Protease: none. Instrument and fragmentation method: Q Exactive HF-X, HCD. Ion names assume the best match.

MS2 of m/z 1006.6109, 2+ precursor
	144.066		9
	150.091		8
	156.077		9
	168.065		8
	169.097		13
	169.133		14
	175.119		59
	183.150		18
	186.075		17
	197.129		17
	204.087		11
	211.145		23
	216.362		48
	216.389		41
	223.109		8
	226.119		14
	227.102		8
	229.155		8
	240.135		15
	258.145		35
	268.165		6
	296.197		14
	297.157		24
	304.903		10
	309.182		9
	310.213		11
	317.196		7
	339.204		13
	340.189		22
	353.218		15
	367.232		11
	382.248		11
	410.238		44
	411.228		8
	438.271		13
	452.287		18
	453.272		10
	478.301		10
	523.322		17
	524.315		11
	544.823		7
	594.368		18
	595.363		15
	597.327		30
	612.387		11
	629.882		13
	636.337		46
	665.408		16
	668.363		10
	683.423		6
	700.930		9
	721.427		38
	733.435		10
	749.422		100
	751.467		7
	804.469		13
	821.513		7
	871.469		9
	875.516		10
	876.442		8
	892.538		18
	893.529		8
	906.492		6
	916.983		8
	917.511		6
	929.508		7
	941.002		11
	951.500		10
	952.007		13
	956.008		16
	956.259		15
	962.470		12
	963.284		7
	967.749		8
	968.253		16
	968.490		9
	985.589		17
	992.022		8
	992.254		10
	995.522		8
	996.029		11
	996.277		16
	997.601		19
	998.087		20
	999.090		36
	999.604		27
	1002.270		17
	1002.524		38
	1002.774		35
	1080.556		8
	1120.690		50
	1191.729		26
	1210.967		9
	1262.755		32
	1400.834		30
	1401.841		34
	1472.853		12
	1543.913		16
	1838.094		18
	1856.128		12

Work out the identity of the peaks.
175.119 y1 | 240.135 b3 | 268.165 internal APV | 296.197 internal PVV | 310.213 internal PIV | 317.196 y3 | 339.204 internal AAPV | 353.218 b4 | 367.232 internal APVV | 438.271 internal PVVAA | 452.287 b5 | 523.322 b6 | 544.823 b12++ | 594.368 b7 | 595.363 y6-NH3 | 612.387 y6 | 629.882 b14++ | 665.408 b15++ | 683.423 y7 | 700.930 b16++ | 733.435 b8-NH3 | 804.469 b9-NH3 | 821.513 b9 | 875.516 b10-NH3 | 892.538 b10 | 997.601 p-H2O++ | 998.087 p-NH3++ | 1120.690 y12 | 1191.729 y13 | 1262.755 y14 | 1400.834 b16 | 1401.841 y15-NH3 | 1472.853 y16-NH3 | 1543.913 y17-NH3 | 1838.094 b21

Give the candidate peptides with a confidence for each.
AAPIVAARAAPVVAAAPVVAAR
Estimated confidence: almost certain, 99%

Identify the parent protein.
Larval cuticle protein A2B (HERILL_LOCUS6310, A0A7R8YT67), residues 107 to 128.